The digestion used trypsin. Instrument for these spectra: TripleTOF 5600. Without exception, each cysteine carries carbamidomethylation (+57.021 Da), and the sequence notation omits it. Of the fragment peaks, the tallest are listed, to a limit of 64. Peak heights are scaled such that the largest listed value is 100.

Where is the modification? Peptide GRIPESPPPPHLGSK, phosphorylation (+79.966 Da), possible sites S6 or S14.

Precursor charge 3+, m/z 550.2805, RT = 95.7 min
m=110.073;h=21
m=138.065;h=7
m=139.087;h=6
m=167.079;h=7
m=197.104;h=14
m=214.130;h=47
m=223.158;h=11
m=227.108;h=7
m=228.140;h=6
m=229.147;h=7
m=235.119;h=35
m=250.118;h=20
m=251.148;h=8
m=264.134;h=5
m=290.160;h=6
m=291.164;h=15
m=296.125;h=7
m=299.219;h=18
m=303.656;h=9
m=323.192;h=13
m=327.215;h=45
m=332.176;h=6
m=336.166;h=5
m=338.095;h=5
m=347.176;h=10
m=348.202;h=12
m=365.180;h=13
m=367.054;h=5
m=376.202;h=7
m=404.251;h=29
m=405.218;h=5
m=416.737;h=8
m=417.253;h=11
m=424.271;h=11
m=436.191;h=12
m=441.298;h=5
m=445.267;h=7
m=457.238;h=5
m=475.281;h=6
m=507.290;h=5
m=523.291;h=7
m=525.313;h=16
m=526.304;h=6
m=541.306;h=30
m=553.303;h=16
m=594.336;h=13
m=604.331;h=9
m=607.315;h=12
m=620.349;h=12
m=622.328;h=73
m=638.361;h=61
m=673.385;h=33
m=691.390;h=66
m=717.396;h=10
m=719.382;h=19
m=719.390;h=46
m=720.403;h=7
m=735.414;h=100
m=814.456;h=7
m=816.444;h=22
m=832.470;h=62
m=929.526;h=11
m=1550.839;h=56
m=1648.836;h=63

The site that agrees with y6 at 638.361, y7 at 735.414 and y8 at 832.470 is S6 and not S14. Modified at S6: GRIPES[+79.9663]PPPPHLGSK.

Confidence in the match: high
Marked peaks:
291.164,y3
404.251,y4
541.306,y5
638.361,y6
735.414,y7
832.470,y8
416.737,y8(2+)
929.526,y9
214.130,b2
327.215,b3
424.271,b4
553.303,b5
523.291,y5-18
620.349,y6-18
717.396,y7-18
814.456,y8-18
197.104,b2-17
622.328,b6-98
719.382,b7-98
816.444,b8-98
299.219,a3
525.313,a5
235.119,int(PH)
251.148,int(HL)
348.202,int(PHL)
110.073,imm H